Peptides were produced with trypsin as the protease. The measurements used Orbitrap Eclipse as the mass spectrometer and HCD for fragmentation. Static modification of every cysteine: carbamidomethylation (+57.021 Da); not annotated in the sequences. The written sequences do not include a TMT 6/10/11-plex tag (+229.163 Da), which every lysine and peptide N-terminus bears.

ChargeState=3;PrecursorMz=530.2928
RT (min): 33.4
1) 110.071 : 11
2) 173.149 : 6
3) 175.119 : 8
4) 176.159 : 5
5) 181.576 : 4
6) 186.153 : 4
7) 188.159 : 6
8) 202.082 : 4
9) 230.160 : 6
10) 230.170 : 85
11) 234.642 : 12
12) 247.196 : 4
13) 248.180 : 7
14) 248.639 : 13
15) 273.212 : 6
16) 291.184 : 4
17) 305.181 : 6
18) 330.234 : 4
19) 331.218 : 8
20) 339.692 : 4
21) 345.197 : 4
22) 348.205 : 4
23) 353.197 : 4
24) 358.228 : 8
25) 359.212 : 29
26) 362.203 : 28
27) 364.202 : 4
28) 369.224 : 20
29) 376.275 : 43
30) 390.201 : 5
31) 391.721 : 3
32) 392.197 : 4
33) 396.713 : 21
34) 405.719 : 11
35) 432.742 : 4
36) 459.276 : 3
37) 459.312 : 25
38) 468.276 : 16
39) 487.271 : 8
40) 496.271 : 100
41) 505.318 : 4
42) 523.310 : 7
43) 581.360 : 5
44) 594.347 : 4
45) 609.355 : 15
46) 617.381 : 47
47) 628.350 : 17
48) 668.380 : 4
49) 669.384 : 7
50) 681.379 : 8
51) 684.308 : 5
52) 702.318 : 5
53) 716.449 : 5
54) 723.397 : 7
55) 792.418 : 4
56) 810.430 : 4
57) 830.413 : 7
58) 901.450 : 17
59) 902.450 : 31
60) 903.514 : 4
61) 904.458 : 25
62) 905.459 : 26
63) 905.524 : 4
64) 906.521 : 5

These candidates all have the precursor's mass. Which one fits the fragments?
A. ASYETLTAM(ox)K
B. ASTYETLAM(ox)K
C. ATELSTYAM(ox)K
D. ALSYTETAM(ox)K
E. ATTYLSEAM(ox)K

E
Count of matched b and y ions: 4 for A, 3 for B, 3 for C, 4 for D and 7 for E.

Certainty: fairly high
Ions assigned:
mz,ion
230.170,intact tag
273.212,a1
353.197,y4-H2O++
362.203,y4++
376.275,y1
396.713,y5-H2O++
405.719,y5++
523.310,y2
594.347,y3
723.397,y4
792.418,y5-H2O
810.430,y5